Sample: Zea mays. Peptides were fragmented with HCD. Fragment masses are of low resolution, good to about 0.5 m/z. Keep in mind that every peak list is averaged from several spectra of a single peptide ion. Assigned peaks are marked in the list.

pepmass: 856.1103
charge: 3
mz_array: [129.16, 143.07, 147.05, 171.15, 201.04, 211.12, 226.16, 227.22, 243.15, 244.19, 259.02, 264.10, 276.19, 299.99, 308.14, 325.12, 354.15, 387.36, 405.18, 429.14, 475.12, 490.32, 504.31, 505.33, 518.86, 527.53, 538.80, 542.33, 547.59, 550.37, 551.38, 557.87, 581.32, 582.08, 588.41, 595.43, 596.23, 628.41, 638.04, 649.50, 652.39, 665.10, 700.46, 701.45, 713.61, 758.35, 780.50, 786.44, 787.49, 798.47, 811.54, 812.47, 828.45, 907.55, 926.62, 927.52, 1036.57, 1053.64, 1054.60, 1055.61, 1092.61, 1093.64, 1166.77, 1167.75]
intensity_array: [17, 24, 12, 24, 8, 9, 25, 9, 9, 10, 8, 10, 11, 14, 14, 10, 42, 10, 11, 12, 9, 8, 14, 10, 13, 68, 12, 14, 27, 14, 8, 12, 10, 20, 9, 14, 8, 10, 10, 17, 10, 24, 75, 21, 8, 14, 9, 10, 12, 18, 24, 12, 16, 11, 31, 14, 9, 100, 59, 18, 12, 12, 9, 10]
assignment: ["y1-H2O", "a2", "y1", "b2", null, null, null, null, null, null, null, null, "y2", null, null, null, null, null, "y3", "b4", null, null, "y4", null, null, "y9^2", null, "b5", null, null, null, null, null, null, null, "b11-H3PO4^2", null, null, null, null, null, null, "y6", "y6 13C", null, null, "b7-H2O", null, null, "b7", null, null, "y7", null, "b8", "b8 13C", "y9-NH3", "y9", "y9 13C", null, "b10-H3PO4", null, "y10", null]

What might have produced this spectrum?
{"VAEELKQQPS[Phospho]PLLPQQPVVEEK": "near certain"}